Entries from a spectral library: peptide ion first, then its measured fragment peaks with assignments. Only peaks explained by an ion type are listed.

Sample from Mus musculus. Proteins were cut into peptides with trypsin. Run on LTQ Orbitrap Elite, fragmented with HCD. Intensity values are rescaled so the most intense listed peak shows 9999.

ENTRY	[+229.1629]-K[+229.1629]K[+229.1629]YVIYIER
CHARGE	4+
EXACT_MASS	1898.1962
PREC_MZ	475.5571
102.055 , 965 immonium E;
112.087 , 1275 immonium R-NH3;
136.076 , 5192 immonium Y;
158.093 , 1274 y_1-NH3;
175.119 , 9999 y_1;
230.171 , 5752 tag ion;
249.160 , 1493 internal-IY-CO;
277.155 , 887 internal-IY;
287.135 , 1492 y_2-NH3;
304.162 , 1201 y_2;
315.566 , 953 b_2+++;
369.922 , 2178 b_3+++;
402.945 , 3527 b_4+++;
417.247 , 1516 y_3;
440.640 , 2630 b_5+++;
494.993 , 1149 b_6+++;
554.376 , 1001 b_3++;
580.310 , 3640 y_4;
603.914 , 1677 b_4++;
660.455 , 1166 b_5++;
693.393 , 2632 y_5;
955.525 , 1067 y_7
ID confidence: firm